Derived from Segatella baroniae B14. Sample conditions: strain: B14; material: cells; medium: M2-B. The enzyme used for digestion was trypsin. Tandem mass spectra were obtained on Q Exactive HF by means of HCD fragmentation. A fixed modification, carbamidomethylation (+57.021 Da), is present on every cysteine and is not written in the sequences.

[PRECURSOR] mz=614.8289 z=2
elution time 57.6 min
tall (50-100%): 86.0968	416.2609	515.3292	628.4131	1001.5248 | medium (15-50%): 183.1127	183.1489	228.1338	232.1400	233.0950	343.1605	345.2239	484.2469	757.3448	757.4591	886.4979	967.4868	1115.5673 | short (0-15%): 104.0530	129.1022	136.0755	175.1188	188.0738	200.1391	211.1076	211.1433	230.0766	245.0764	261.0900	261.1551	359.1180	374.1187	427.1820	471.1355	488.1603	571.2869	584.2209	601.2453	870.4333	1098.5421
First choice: INDEELVAIGR, 0.99
PTMs: none
Share of listed intensity explained: 74%
Bonds covered: 10 of 10
From protein: Putative fructokinase (PBR_2406, D8DUL3)
Location: 174-184
Species: Segatella baroniae
Residues the ladder does not order: none
Ions assigned: {"86.0968": "L/I immonium", "175.1188": "y1", "200.1391": "a2", "211.1076": "b2-NH3", "228.1338": "b2", "230.0766": "internal-ND", "232.1400": "y2", "245.0764": "internal-DE", "343.1605": "b3", "345.2239": "y3", "359.1180": "internal-NDE", "374.1187": "internal-DEE", "416.2609": "y4", "488.1603": "internal-NDEE", "515.3292": "y5", "584.2209": "b5-NH3", "601.2453": "b5", "628.4131": "y6", "757.4591": "y7", "886.4979": "y8", "1001.5248": "y9", "1098.5421": "y10-NH3", "1115.5673": "y10"}